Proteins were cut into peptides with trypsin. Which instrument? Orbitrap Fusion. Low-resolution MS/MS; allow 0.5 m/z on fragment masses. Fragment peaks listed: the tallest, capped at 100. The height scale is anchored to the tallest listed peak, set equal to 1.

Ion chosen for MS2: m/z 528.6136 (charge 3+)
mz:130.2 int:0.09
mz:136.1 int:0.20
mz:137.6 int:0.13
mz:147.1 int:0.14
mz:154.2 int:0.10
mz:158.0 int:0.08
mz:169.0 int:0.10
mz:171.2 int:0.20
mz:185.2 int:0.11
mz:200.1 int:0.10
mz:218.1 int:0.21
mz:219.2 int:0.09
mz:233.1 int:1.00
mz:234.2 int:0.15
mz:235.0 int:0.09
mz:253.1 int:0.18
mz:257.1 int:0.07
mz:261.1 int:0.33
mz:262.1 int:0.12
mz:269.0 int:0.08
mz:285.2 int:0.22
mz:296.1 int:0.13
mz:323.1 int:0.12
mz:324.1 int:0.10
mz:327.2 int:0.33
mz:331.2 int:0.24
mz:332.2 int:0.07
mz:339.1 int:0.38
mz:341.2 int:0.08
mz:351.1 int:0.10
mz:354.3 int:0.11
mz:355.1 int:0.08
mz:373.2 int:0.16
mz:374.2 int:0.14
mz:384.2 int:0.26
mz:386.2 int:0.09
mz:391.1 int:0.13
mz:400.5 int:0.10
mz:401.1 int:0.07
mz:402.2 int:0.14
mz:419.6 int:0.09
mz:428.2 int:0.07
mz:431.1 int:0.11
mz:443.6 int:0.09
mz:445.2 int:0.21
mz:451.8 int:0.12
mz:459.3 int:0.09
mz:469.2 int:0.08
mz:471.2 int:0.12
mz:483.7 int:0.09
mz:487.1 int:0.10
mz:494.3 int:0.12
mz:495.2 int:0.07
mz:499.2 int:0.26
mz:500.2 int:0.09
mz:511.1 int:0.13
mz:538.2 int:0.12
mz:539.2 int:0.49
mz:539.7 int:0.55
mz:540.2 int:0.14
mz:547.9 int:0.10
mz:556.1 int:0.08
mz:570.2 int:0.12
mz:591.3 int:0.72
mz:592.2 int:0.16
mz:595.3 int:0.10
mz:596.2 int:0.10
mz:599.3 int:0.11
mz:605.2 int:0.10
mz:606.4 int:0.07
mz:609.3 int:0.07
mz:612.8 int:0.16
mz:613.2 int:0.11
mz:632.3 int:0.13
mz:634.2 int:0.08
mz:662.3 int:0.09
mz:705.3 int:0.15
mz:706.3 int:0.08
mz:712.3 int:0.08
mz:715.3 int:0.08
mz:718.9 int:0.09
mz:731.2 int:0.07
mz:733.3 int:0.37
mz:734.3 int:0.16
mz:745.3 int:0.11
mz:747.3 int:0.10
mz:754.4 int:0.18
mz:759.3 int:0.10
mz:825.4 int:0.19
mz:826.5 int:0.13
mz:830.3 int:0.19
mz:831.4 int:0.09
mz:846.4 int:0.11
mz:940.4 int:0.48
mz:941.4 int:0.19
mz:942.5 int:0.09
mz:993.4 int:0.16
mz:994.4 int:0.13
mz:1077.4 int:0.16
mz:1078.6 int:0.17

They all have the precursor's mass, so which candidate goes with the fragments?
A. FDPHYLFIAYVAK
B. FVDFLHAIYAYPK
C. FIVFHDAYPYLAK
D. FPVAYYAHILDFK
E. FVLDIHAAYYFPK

C, which is FIVFHDAYPYLAK.

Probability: 99%
Peak annotations:
imm(Y): 136.1
y1: 147.1
y2-H2O: 200.1
y2: 218.1
a2: 233.1
b2: 261.1
y3: 331.2
y4: 494.3
y9++: 539.7
y5: 591.3
y5 iso1: 592.2
y10++: 612.8
y11++: 662.3
y12++: 718.9
y6: 754.4
b6: 759.3
y7: 825.4
y7 iso1: 826.5
b7: 830.3
b7 iso1: 831.4
y8: 940.4
y8 iso1: 941.4
b8: 993.4
y9: 1077.4